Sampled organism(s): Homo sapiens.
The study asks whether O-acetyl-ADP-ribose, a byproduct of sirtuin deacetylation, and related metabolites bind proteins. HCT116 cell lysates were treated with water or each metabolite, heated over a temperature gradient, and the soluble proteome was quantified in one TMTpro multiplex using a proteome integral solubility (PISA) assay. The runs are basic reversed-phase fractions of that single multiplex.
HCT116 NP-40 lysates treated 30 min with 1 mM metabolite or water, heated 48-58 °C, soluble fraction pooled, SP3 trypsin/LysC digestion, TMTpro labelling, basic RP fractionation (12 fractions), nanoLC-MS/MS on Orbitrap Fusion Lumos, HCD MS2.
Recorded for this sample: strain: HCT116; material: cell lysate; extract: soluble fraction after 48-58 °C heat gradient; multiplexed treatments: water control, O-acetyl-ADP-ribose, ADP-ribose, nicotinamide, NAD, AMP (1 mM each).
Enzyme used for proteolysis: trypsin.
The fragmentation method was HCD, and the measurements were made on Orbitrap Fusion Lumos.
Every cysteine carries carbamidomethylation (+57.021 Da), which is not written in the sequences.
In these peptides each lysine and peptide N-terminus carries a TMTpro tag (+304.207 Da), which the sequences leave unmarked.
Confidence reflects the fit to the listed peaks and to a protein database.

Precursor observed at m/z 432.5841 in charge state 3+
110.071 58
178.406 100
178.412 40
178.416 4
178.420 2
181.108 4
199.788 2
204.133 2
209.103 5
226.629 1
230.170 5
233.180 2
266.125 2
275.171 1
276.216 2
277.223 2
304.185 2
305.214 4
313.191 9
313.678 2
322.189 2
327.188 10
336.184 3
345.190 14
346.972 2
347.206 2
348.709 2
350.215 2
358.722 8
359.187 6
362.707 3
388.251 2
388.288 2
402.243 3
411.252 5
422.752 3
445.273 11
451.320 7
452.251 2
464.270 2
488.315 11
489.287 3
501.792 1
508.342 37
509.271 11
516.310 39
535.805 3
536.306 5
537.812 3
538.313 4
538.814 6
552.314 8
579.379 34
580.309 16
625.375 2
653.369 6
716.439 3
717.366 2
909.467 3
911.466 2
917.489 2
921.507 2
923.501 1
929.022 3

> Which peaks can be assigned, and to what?
y1 451.320
y2 508.342
y3 579.379
y4 716.439
y4²⁺ 358.722
y6²⁺ 422.752
b1 452.251
b2 509.271
b3 580.309
b4 717.366
b4²⁺ 359.187
b2-CH4SO 445.273
b3-CH4SO 516.310
b4-CH4SO 653.369
a3 552.314
prec-CH4SO³⁺ 411.252
int(GAH) 266.125
immonium H 110.071
whole tag 305.214

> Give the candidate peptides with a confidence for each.
1. M(+15.99)GAHAGK [99%]

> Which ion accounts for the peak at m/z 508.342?
Identity of m/z 508.342: y2 - the last 2 residues (GK), charge 1+.

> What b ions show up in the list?
b1, b2, b3 and b4.

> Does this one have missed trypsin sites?
The peptide contains none.